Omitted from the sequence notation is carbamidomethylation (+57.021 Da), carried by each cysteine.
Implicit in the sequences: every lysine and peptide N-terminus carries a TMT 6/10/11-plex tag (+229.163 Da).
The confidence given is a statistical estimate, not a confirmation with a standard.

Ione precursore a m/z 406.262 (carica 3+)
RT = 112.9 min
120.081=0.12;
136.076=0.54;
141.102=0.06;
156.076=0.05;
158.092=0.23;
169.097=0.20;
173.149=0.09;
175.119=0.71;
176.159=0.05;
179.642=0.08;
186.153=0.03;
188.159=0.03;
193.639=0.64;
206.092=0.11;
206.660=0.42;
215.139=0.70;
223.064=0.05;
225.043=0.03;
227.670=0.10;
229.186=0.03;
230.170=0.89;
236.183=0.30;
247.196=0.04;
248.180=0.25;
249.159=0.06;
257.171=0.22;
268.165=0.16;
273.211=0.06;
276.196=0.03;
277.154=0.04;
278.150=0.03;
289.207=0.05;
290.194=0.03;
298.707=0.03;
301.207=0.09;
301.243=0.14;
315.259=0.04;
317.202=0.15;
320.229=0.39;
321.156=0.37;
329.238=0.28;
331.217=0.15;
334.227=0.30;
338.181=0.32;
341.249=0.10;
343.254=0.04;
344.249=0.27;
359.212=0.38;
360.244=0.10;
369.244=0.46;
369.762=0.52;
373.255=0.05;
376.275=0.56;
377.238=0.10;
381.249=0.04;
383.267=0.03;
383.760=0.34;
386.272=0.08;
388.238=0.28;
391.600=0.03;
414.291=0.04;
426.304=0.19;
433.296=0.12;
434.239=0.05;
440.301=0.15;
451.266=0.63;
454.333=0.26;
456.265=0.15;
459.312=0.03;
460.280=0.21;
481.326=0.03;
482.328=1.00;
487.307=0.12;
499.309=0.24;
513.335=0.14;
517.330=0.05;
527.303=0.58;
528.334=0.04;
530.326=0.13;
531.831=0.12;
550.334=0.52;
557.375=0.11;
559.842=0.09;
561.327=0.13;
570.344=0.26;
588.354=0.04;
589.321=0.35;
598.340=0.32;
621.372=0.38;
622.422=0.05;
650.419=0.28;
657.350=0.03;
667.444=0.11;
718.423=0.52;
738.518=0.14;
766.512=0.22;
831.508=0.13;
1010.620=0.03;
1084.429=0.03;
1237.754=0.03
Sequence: RIPAVIYR (confidence 0.99)
Mods: only the fixed ones | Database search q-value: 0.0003 | From protein: Phosphatidylinositol-3,5-bisphosphate 3-phosphatase MTMR3 (MTMR3, Q13615)
Peaks accounted for: 136.076 is immonium Y | 158.092 is y1-NH3 | 175.119 is y1 | 193.639 is b1++ | 230.170 is tag ion | 268.165 is PAV internal | 290.194 is b3-NH3++ | 298.707 is b3++ | 321.156 is y2-NH3 | 334.227 is b4++ | 338.181 is y2 | 381.249 is IPAV internal | 383.760 is b5++ | 386.272 is b1 | 434.239 is y3-NH3 | 440.301 is b6++ | 451.266 is y3 | 482.328 is b2-NH3 | 550.334 is y4 | 621.372 is y5 | 650.419 is b4-NH3 | 667.444 is b4 | 718.423 is y6 | 738.518 is a5 | 766.512 is b5 | 831.508 is y7

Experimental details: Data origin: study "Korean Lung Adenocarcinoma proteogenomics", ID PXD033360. Sample: Homo sapiens. Sample conditions: material: lung tissue; clinical group: never-smoker lung adenocarcinoma without EGFR or ALK alteration; extract: tryptic peptides, high-pH reversed-phase fraction, global proteome; fraction: 11. Proteolytic enzyme: trypsin. Mass spectrometer: Q Exactive. Fragmentation method: HCD.